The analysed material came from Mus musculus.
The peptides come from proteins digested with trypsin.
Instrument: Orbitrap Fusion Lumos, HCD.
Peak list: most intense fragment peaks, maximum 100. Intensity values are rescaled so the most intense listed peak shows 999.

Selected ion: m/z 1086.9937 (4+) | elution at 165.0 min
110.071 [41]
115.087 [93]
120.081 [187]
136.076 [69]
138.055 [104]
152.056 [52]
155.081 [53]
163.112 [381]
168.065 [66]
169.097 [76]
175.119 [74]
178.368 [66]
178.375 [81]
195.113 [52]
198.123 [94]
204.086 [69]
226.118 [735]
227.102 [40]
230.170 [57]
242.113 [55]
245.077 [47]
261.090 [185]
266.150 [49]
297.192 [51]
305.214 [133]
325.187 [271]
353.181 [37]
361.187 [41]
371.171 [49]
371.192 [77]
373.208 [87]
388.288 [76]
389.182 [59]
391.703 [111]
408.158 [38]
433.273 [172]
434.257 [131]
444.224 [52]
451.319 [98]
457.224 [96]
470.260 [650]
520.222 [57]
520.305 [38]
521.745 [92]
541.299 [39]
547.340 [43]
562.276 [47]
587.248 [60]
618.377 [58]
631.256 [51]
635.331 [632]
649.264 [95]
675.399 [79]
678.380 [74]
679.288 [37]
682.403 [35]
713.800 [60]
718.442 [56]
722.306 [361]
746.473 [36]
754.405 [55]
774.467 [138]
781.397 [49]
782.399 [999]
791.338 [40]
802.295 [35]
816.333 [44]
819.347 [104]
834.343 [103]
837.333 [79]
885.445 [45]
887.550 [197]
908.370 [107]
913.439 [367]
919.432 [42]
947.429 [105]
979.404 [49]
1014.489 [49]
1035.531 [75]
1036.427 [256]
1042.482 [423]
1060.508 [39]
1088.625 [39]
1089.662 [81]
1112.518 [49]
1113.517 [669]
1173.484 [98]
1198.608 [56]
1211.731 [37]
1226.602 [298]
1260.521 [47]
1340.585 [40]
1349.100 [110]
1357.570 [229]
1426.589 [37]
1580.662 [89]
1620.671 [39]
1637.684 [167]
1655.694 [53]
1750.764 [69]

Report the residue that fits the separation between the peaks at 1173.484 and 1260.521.
The residue mass of serine (S) is 87.032, which matches the gap of 87.037.

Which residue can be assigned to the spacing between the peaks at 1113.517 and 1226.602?
The peaks are 113.085 apart, matching leucine or isoleucine (L/I) with residue mass 113.084.

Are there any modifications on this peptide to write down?
Yes, it bears a TMTpro tag on the N-terminus, phosphorylation on S25, carbamidomethylation on C33 and carbamidomethylation on C36.

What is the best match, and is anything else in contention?
(+304.21)-QSDFMEALPQVPGSFMEGQLLGPGS(+79.97)PSHGAADC(+57.02)GGC(+57.02)LR
P(correct): 99%
Could also be: none found

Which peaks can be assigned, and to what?
175.12: y1 +R, 562.28: y5, 722.31: y6 +C(+57.02), 837.33: y7 +D, 908.37: y8 +A, 979.40: y9 +A, 1036.43: y10 +G, 1173.48: y11 +H, 587.25: y11++, 1260.52: y12 +S, 1357.57: y13 +P, 679.29: y13++, 433.27: b1 +(+304.21)-Q, 520.31: b2 +S, 635.33: b3 +D, 782.40: b4 +F, 913.44: b5 +M, 1042.48: b6 +E, 1113.52: b7 +A, 1226.60: b8 +L, 1426.59: y14-H3PO4, 713.80: y14-H3PO4++, 1580.66: y16-H3PO4, 1637.68: y17-H3PO4, 819.35: y17-H3PO4++, 1750.76: y18-H3PO4, 1349.10: y27-H3PO4++, 754.41: a4, 885.45: a5, 1014.49: a6, 1198.61: a8, 155.08: int(PG), 198.12: int(PQ-CO), 226.12: int(PQ), 242.11: int(PGS), 261.09: int(ME), 325.19: int(PQV), 389.18: int(PGSF), 408.16: int(FME), 520.22: int(PGSFM), 649.26: int(PGSFME), 110.07: imm H, 120.08: imm F, 305.21: cleaved tag

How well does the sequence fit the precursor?
From the calculated m/z, 1086.9931, an error of +0.5 ppm follows.

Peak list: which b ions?
b1, b2, b3, b4, b5, b6, b7 and b8.

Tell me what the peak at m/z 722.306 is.
The ion at m/z 722.306 is y6, corresponding to the last 6 residues (CGGCLR), charge 1+.